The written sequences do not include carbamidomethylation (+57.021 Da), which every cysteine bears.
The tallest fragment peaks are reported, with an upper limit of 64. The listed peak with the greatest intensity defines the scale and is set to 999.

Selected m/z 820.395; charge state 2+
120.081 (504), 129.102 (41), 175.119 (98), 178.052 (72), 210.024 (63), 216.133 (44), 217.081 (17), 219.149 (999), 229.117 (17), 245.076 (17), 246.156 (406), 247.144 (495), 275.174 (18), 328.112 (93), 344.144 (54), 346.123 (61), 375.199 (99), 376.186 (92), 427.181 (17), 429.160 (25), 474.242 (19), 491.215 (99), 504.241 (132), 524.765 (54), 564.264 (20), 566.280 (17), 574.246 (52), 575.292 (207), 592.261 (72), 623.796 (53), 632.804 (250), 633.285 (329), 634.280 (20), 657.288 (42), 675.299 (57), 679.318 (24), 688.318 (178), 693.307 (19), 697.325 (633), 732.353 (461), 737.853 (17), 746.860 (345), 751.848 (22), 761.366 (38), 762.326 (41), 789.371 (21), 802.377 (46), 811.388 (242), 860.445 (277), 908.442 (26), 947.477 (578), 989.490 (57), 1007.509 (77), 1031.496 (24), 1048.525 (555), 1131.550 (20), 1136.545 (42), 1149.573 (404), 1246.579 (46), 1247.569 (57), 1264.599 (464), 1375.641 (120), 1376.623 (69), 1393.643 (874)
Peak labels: 175.119 y1 | 246.156 y2 | 375.199 y3 | 504.241 y4 | 633.285 y5 | 732.353 y6 | 860.445 y7 | 947.477 y8 | 474.242 y8^2+ | 1048.525 y9 | 524.765 y9^2+ | 1149.573 y10 | 575.292 y10^2+ | 1264.599 y11 | 632.804 y11^2+ | 1393.643 y12 | 697.325 y12^2+ | 746.860 y13^2+ | 247.144 b2 | 376.186 b3 | 491.215 b4 | 592.261 b5 | 693.307 b6 | 908.442 b8 | 1007.509 b9 | 1136.545 b10 | 1031.496 y9-NH3 | 566.280 y10-H2O^2+ | 1246.579 y11-H2O | 623.796 y11-H2O^2+ | 1375.641 y12-H2O | 688.318 y12-H2O^2+ | 737.853 y13-H2O^2+ | 574.246 b5-H2O | 675.299 b6-H2O | 762.326 b7-H2O | 989.490 b9-H2O | 1247.569 b11-H2O | 1376.623 b12-H2O | 219.149 a2 | 564.264 a5 | 811.388 parent-H2O^2+ | 216.133 int SK | 217.081 int DT | 229.117 int VE | 245.076 int ED | 328.112 int EDT-H2O | 344.144 int VED | 346.123 int EDT | 120.081 immonium F
Top hit: FVEDTTSKVEEEAR (prob. 99%)
Calculated mass: 1638.7737 Da
Intensity explained: 96%
Bond coverage: 13 of 13
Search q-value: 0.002
Protein: IP13321p (Dmel\CG15784, Q9W4C1)
Observed mass: 1638.775 Da
Peptide ends: one end was not made by the enzyme

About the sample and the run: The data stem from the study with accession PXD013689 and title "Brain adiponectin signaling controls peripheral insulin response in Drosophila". The sample comes from Drosophila melanogaster. Sample conditions: material: whole larvae lysate; extract: anti-Myc immunoprecipitation. The proteins had been digested by trypsin. Tandem mass spectra were obtained on Q Exactive.